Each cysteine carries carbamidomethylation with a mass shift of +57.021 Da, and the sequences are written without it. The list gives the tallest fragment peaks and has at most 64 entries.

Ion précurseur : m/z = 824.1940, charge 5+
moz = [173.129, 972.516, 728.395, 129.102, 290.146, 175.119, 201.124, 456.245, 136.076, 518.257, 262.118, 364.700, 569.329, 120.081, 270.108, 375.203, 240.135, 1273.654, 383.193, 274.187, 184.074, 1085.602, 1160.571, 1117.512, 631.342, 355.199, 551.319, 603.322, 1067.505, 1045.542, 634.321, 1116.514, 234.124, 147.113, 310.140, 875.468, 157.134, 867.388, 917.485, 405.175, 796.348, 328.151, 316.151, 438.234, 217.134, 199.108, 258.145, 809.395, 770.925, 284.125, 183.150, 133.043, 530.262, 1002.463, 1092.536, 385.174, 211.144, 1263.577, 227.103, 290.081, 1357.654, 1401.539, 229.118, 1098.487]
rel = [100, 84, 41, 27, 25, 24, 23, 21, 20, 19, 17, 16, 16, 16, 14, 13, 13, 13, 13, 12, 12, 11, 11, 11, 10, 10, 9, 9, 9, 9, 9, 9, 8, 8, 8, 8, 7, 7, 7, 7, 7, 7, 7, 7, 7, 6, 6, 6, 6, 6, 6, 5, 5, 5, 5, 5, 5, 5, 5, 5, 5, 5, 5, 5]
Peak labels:
- 120.081: Imm-F
- 133.043: Imm-C(cam)
- 136.076: Imm-Y
- 173.129: a2
- 175.119: y1
- 183.150: int LP-CO
- 199.108: int PT
- 201.124: b2
- 211.144: int LP
- 227.103: int EP
- 229.118: int ID
- 240.135: int EK-H2O
- 258.145: int EK
- 290.081: int CE
- 290.146: y2
- 310.140: int EPT-H2O
- 316.151: b3
- 328.151: int EPT
- 364.700: y6 2+
- 385.174: b4-H2O
- 405.175: y3
- 438.234: y7 2+
- 456.245: int PTEK
- 518.257: y4
- 569.329: int PTEKL
- 631.342: y5
- 728.395: y6
- 770.925: y13 2+
- 875.468: y7
- 972.516: y8
- 1067.505: b10
- 1085.602: y9
Matches:
  SIDSVEDHLAWSKDINAYNCEEPTEKLPFPIIDDR (very likely, 90%)
Theoretical neutral mass: 4115.9422 Da; Explained intensity: 65%; Species: Homo sapiens; Neutral mass: 4115.934 Da; Order not fixed by the main ion series: S1-I2, S4-A10, W11-E22, P23-K26

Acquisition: Organism: Homo sapiens. Sample details: clinical group: histologically normal; time: fetal; material: liver; extract: basic reversed-phase peptide fractionation; method: basic reversed-phase fractionation, LTQ Orbitrap Elite; fraction: 12. The technique used to fragment the peptides was HCD.